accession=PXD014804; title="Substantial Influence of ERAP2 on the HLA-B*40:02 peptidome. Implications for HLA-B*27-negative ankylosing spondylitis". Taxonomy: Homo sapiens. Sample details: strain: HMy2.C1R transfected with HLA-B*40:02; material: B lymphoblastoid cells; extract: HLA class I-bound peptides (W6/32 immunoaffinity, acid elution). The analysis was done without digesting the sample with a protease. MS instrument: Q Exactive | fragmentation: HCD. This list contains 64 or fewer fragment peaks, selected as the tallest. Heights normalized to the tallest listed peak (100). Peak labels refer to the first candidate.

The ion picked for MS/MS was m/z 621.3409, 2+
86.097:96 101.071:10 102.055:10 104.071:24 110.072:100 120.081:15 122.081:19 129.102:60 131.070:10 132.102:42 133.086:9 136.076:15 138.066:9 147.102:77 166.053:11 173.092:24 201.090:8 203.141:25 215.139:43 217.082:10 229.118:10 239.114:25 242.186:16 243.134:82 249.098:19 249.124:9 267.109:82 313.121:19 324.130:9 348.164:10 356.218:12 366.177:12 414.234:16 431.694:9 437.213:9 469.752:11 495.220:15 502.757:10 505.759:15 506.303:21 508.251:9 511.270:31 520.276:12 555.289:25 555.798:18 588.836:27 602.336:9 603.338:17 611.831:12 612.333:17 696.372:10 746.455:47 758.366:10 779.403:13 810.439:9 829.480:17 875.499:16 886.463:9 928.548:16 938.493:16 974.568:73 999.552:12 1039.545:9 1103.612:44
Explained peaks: 132.102 y1; 203.141 y2; 758.366 y7; 886.463 y8; 999.552 y9; 243.134 b2; 356.218 b3; 810.439 b7; 938.493 b8; 469.752 b8^2; 1039.545 b9; 520.276 b9^2; 555.798 b10^2; 414.234 y4-H2O; 511.270 b9-H2O^2; 215.139 a2; 612.333 precursor-H2O^2; 86.097 imm L/I; 101.071 imm Q; 102.055 imm E
Best candidate: LELKPDNQTAL [very strong, 99%]
PTMs: none; Formula: C54H92N14O19; Calculated monoisotopic mass: 1240.6663 Da; Mass error: +0.7 ppm; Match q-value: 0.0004; Source protein: Peroxisomal targeting signal 1 receptor (PEX5, P50542); Location: 396-406; Observed mass: 1240.667 Da